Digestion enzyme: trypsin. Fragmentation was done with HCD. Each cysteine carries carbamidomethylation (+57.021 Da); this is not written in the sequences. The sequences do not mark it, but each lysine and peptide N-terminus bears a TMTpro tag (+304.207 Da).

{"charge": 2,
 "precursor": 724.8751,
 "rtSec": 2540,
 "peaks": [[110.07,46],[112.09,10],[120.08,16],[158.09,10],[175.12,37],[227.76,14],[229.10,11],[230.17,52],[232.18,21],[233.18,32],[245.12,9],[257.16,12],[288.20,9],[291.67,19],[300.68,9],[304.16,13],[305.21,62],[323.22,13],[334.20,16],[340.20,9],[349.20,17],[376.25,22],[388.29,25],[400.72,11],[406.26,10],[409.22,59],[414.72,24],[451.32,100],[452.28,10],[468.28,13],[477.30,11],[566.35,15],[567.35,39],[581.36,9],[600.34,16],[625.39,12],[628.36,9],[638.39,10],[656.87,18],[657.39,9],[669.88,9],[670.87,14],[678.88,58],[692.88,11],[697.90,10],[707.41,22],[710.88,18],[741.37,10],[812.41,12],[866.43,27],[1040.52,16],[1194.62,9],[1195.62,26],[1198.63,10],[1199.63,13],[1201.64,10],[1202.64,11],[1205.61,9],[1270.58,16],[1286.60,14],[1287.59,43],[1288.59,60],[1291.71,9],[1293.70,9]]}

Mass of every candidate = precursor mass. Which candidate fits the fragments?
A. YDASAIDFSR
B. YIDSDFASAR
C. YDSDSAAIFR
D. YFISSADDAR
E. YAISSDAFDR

A.

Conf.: 90%
Fragment ions: y1 at 175.12; y3 at 409.22; y8 at 866.43; b1 at 468.28; b4 at 741.37; b5 at 812.41; b7 at 1040.52; y1-NH3 at 158.09; y2-NH3 at 245.12; imm R-NH3 at 112.09; imm F at 120.08; intact tag at 305.21